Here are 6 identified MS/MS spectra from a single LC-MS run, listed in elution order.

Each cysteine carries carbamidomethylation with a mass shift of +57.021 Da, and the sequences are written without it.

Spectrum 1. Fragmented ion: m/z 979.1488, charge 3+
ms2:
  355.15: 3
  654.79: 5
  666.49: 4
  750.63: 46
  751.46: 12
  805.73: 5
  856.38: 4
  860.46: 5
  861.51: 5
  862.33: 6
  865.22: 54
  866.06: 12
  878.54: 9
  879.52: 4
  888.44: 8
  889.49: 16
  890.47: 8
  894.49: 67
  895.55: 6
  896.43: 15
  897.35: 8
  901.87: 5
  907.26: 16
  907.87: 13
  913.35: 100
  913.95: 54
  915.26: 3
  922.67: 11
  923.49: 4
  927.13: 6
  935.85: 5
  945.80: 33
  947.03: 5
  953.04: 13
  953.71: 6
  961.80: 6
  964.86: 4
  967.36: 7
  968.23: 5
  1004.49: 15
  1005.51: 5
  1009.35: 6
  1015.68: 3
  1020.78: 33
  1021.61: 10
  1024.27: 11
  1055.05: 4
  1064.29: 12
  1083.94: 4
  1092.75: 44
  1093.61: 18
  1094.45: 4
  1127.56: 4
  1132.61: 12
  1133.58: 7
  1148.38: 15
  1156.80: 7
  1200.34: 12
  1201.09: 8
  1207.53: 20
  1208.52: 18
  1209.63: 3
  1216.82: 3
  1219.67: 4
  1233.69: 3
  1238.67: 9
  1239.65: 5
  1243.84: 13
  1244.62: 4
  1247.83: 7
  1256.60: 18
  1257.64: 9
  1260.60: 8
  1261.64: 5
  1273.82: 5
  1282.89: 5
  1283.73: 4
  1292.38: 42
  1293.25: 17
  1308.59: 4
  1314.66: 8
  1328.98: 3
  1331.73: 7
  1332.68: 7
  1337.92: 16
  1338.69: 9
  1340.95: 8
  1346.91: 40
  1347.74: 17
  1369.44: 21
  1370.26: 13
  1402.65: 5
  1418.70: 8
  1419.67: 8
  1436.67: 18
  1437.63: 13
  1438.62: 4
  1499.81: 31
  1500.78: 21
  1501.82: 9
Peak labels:
m/z 889.49: y8
m/z 1004.49: y9
m/z 1132.61: y10
m/z 1260.60: y11
m/z 1331.73: y12
m/z 1402.65: y13
m/z 1499.81: y14
m/z 750.63: y14^2+
m/z 865.22: y16^2+
m/z 922.67: y17^2+
m/z 1020.78: y19^2+
m/z 1064.29: y20^2+
m/z 1092.75: y21^2+
m/z 1156.80: y22^2+
m/z 1200.34: y23^2+
m/z 1243.84: y24^2+
m/z 1292.38: y25^2+
m/z 894.49: y26^3+
m/z 1369.44: y27^2+
m/z 913.35: y27^3+
m/z 945.80: y28^3+
m/z 896.43: b10
m/z 1207.53: b13
m/z 1308.59: b14
m/z 654.79: b14^2+
m/z 1436.67: b15
m/z 1024.27: b21^2+
m/z 1346.91: b27^2+
m/z 1314.66: y12-NH3
m/z 1418.70: b15-H2O
m/z 890.47: y8 13C
m/z 897.35: b10 13C
m/z 1005.51: y9 13C
m/z 1133.58: y10 13C
m/z 1208.52: b13 13C
m/z 1261.64: y11 13C
m/z 1332.68: y12 13C
m/z 1437.63: b15 13C
m/z 1500.78: y14 13C
What it could be:
#1 TPGPPSSQGSPVDTQPAAQKDSSQTLEPK 0.99
Matched intensity: 62% | Backbone bonds with an ion: 21 of 28 | Organism: Mus musculus | Residues whose order the peaks leave open: P11-V12, S22-E27, P28-K29

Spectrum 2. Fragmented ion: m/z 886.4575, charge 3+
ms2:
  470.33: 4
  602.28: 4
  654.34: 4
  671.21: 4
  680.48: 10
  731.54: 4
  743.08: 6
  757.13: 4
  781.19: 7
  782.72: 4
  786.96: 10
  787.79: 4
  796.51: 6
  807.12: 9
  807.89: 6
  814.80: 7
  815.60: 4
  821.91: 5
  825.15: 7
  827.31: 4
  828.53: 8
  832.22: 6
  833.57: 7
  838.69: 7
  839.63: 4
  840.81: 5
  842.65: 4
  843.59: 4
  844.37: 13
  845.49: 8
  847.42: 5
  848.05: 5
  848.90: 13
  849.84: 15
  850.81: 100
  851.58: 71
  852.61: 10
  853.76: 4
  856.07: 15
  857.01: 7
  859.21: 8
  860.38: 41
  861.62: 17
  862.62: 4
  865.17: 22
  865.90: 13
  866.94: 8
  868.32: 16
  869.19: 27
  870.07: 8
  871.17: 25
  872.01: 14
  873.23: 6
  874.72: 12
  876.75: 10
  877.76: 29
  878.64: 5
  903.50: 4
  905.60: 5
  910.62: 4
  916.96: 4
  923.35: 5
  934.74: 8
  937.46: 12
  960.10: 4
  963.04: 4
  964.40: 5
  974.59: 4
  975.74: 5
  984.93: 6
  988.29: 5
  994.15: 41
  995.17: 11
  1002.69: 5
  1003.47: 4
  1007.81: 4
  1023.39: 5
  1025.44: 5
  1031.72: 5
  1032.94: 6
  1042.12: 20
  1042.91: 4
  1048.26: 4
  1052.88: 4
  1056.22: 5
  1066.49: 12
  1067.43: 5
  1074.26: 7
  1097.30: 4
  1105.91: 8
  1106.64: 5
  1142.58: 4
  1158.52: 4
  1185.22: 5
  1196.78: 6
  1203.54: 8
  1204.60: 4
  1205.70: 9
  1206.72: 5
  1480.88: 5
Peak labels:
m/z 850.81: y8
m/z 937.46: y9
m/z 1066.49: y10
m/z 1203.54: y11
m/z 877.76: y16^2+
m/z 934.74: y17^2+
m/z 1042.12: y19^2+
m/z 1105.91: y20^2+
m/z 786.96: y21^3+
m/z 848.90: y23^3+
m/z 903.50: b8
m/z 1205.70: b22^2+
m/z 869.19: y16-H2O^2+
m/z 1067.43: y10 13C
m/z 1204.60: y11 13C
What it could be:
#1 IADFKNTLPVELLHESELSGSETK 0.99
Matched intensity: 27% | Backbone bonds with an ion: 11 of 23 | Organism: Mus musculus | Residues whose order the peaks leave open: A2-D3, N6-T7, P9-L13, E17-E22, T23-K24

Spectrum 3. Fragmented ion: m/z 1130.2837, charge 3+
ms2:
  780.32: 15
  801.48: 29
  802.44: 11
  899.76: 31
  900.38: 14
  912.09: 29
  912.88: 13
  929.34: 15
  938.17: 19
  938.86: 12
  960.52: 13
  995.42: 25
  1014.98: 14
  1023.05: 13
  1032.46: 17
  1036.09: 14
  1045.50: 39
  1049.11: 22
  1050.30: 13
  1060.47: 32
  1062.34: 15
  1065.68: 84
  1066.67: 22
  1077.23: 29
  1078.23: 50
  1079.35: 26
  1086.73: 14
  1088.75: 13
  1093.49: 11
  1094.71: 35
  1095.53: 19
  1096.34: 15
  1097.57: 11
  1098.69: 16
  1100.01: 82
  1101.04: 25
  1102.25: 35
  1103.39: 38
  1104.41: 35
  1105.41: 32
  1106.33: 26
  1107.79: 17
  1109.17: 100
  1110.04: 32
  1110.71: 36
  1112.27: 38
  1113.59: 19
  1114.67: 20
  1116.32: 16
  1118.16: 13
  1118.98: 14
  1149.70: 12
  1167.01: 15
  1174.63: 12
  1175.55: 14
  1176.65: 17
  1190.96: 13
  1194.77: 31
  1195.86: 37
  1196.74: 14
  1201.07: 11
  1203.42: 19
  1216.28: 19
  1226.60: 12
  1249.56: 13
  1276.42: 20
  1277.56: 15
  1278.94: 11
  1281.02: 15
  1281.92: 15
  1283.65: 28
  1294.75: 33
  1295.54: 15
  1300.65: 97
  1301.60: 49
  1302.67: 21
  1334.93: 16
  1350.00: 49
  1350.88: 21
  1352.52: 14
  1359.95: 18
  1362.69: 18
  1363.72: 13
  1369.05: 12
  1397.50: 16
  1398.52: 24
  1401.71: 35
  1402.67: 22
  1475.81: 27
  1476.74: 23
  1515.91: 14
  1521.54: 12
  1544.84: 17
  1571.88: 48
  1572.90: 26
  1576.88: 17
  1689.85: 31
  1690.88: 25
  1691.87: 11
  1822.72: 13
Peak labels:
m/z 801.48: y9
m/z 1045.50: y11
m/z 1300.65: y14
m/z 1401.71: y15
m/z 960.52: b8
m/z 1176.65: b10
m/z 1362.69: b12
m/z 1475.81: b13
m/z 1689.85: b15
m/z 938.17: b17^2+
m/z 1093.49: b20^2+
m/z 1294.75: b24^2+
m/z 1521.54: b29^2+
m/z 1283.65: y14-NH3
m/z 1571.88: y31^2+ or y17
m/z 802.44: y9 13C
m/z 1301.60: y14 13C
m/z 1363.72: b12 13C
m/z 1402.67: y15 13C
m/z 1476.74: b13 13C
m/z 1690.88: b15 13C
What it could be:
#1 VFSVLREESESVLTLKGLTPTGMLPSGVLSGGK 0.90
Matched intensity: 25% | Backbone bonds with an ion: 12 of 32 | Organism: Mus musculus | Residues whose order the peaks leave open: V1-E8, S9-E10, S11-V12, T14-L15, K16-G17, T21-G22, M23-L24, P25-L29, S30-K33

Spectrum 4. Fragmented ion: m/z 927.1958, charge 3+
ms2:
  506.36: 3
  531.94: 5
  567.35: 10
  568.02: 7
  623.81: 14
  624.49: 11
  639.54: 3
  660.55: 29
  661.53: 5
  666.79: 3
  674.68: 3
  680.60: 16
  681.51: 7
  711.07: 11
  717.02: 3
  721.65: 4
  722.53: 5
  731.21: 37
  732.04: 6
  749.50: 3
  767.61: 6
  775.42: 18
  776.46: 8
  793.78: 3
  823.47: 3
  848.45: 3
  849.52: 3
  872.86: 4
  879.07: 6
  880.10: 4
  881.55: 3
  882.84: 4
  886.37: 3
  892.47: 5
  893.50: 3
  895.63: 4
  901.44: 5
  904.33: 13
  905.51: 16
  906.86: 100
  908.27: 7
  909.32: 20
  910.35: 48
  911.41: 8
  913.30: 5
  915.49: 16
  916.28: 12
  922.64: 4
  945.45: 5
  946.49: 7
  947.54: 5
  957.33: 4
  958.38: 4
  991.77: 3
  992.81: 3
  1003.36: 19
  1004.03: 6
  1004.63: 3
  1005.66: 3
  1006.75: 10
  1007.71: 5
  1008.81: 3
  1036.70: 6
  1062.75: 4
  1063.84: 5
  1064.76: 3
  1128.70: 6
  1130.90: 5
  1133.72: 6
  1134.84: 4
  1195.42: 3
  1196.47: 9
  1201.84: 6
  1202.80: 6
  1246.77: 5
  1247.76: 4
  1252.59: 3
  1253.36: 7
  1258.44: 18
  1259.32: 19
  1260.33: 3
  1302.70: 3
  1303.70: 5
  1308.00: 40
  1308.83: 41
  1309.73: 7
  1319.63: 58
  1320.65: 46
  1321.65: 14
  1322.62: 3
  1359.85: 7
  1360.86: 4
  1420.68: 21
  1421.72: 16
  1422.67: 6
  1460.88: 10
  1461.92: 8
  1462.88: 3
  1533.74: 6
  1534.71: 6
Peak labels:
m/z 775.42: y7
m/z 1319.63: y11
m/z 660.55: y11^2+
m/z 1420.68: y12
m/z 711.07: y12^2+
m/z 1533.74: y13
m/z 639.54: b6
m/z 892.47: b9
m/z 1133.72: b12
m/z 567.35: b12^2+
m/z 1246.77: b13
m/z 623.81: b13^2+
m/z 1359.85: b14
m/z 680.60: b14^2+
m/z 1460.88: b15
m/z 731.21: b15^2+
m/z 1003.36: b19^2+
m/z 1196.47: b23^2+
m/z 904.33: y8-H2O
m/z 905.51: y8-NH3
m/z 776.46: y7 13C
m/z 893.50: b9 13C
m/z 1134.84: b12 13C
m/z 1247.76: b13 13C
m/z 1320.65: y11 13C
m/z 1360.86: b14 13C
m/z 1421.72: y12 13C
m/z 1461.92: b15 13C
m/z 1534.71: y13 13C
What it could be:
#1 GLVLKQPVGVAAIITPWNFPSAMITR 0.99
Matched intensity: 40% | Backbone bonds with an ion: 8 of 25 | Organism: Mus musculus | Residues whose order the peaks leave open: G1-Q6, P7-G9, V10-A12, P16-F19, P20-M23, I24-R26

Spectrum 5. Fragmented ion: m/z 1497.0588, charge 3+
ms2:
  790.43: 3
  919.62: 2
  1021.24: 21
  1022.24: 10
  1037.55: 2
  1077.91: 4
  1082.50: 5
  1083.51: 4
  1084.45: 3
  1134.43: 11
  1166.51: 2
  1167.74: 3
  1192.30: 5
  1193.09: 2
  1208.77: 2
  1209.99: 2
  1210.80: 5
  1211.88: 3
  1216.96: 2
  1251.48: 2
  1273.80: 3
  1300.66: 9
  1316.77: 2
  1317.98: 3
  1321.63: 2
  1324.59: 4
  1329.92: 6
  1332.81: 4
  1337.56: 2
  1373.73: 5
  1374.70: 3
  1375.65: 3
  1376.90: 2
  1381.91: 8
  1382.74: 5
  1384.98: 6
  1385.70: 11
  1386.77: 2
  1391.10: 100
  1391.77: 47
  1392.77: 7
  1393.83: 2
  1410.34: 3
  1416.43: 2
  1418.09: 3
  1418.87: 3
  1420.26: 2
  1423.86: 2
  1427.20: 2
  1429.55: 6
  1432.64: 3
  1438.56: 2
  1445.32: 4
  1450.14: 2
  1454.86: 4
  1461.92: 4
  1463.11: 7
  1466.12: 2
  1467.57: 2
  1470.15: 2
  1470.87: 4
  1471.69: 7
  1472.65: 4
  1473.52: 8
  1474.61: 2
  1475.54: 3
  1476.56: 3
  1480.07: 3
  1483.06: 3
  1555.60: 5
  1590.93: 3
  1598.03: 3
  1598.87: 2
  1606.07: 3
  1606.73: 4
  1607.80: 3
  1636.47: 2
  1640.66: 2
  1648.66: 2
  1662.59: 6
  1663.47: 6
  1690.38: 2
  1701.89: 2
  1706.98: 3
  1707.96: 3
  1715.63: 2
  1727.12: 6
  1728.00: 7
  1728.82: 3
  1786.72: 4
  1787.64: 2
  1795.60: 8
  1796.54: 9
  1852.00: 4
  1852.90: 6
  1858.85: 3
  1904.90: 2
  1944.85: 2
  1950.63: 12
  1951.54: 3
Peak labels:
m/z 790.43: y8
m/z 1082.50: y10
m/z 1701.89: y15
m/z 1021.24: y18^2+
m/z 1134.43: y20^2+
m/z 1316.77: y23^2+
m/z 1795.60: y31^2+
m/z 1852.00: y32^2+
m/z 1300.66: y34^3+
m/z 1391.10: y37^3+
m/z 1037.55: b10
m/z 1166.51: b11
m/z 1944.85: b18
m/z 1385.70: b25-H2O^2+
What it could be:
#1 GFDPSSPVLHELTFQAMSYDLLPIENDVYKYETSGIGEAR 0.98
Matched intensity: 33% | Backbone bonds with an ion: 13 of 39 | Organism: Mus musculus | Residues whose order the peaks leave open: G1-D3, P4-S6, P7-V8, L12-M17, Y19-D20, P23-E25, N26-K30, Y31-E32, T33-R40

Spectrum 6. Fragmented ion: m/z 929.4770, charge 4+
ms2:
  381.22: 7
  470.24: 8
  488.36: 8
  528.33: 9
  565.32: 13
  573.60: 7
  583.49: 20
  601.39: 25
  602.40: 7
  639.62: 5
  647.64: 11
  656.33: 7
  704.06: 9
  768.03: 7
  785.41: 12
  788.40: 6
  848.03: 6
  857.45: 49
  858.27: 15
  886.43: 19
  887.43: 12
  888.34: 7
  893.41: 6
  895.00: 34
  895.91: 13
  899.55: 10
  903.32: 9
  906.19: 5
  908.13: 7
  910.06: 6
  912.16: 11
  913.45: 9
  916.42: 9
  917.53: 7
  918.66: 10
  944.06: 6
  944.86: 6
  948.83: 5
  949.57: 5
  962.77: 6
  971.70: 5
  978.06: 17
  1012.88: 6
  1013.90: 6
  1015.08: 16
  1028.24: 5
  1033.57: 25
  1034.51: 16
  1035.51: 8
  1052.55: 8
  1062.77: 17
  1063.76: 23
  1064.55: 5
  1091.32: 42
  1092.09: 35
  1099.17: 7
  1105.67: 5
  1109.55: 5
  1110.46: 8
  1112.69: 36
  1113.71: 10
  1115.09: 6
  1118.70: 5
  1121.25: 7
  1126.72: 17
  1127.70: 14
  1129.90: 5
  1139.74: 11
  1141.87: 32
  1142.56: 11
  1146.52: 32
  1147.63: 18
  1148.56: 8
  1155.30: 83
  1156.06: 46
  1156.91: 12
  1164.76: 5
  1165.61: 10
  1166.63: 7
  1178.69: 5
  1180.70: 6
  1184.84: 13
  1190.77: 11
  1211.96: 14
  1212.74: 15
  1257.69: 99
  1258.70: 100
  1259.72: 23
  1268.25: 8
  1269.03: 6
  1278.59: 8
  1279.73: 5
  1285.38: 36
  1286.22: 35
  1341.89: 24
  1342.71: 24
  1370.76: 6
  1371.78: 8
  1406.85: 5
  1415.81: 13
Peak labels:
m/z 381.22: y3
m/z 528.33: y4
m/z 656.33: y5
m/z 785.41: y6
m/z 886.43: y7
m/z 1033.57: y8
m/z 1146.52: y9
m/z 913.45: y14^2+
m/z 1012.88: y16^2+
m/z 1062.77: y17^2+
m/z 1091.32: y18^2+
m/z 1126.72: y19^2+
m/z 1155.30: y20^2+
m/z 1268.25: y22^2+
m/z 1180.70: b11
m/z 647.64: b12^2+
m/z 1406.85: b13
m/z 704.06: b13^2+
m/z 768.03: b15^2+
m/z 910.06: b18^2+
m/z 1285.38: b24^2+
m/z 857.45: b24^3+
m/z 1341.89: b25^2+
m/z 895.00: b25^3+
m/z 1112.69: b30^3+
m/z 1211.96: y21^2+ or b23-H2O^2+
m/z 887.43: y7 13C
m/z 1034.51: y8 13C
m/z 1147.63: y9 13C
What it could be:
#1 LLKPPGSDVLCILGAGVQAYSHYEIFTEQFSFK 0.99
Matched intensity: 38% | Backbone bonds with an ion: 16 of 32 | Organism: Mus musculus | Residues whose order the peaks leave open: L1-C11, Y20-E24, S31-K33

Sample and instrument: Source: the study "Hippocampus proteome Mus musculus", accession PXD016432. Sample: Mus musculus. Proteins were subjected to digestion with trypsin. Spectra were acquired by CID fragmentation; the instrument was Orbitrap Fusion ETD. The fragment scans are low resolution (about ±0.5 m/z).